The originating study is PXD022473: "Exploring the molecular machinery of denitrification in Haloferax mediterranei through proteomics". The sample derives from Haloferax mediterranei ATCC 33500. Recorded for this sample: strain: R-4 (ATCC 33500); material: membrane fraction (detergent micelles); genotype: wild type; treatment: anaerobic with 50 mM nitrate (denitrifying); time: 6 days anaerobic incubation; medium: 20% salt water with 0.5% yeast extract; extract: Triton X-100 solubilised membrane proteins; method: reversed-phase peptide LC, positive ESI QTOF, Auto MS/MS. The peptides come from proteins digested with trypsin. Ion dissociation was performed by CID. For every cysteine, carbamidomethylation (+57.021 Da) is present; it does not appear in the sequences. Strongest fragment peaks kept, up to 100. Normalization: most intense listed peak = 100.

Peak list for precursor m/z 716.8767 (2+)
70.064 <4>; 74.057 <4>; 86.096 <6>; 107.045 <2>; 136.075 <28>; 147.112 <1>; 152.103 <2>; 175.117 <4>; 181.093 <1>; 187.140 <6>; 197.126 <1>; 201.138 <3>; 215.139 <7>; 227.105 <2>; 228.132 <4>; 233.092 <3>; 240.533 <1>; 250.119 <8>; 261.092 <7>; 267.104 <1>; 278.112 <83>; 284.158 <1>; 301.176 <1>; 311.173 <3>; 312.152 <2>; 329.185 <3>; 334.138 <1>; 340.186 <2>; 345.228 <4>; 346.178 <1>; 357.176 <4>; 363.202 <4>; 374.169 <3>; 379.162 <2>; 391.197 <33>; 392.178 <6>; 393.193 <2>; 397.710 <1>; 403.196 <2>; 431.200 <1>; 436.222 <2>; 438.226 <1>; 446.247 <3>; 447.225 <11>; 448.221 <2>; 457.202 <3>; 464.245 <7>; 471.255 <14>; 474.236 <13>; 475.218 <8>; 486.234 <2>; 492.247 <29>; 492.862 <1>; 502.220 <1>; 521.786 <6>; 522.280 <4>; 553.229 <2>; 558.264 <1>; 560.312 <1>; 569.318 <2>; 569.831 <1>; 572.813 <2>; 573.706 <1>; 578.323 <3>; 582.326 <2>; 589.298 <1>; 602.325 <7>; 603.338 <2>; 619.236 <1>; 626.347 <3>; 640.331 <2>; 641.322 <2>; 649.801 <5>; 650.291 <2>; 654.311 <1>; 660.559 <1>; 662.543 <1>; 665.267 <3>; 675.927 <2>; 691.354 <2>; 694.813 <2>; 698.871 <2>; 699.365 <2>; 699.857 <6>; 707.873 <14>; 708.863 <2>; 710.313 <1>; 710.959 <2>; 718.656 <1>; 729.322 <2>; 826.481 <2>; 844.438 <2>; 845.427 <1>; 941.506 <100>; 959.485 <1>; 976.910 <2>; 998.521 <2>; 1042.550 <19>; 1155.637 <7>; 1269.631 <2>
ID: YNLTPEIQEGIR
Estimated confidence: near certain
Mods: none | Monoisotopic mass: 1431.7358 Da | Explained intensity: 74% | Bonds covered: 8 of 11 | Measured neutral mass: 1431.739 Da
Peak assignments: 70.064 [immonium P] | 86.096 [immonium L/I] | 136.075 [immonium Y] | 175.117 [y_1] | 215.139 [int. LT] | 227.105 [int. PE] | 250.119 [a_2] | 261.092 [b_2-NH3] | 278.112 [b_2] | 311.173 [int. NLT-H2O] | 329.185 [int. NLT] | 340.186 [int. PEI] | 345.228 [y_3] | 363.202 [a_3] | 374.169 [b_3-NH3] | 391.197 [b_3] | 471.255 [y_8++] | 474.236 [b_4-H2O] | 475.218 [b_4-NH3] | 492.247 [b_4] | 521.786 [y_9++] | 569.318 [y_10-H2O++] | 578.323 [y_10++] | 589.298 [b_5] | 602.325 [y_5] | 626.347 [y_11-H2O++] | 654.311 [int. PEIQEG] | 707.873 [precursor-H2O++] | 844.438 [y_7] | 941.506 [y_8] | 959.485 [b_8] | 1042.550 [y_9] | 1155.637 [y_10]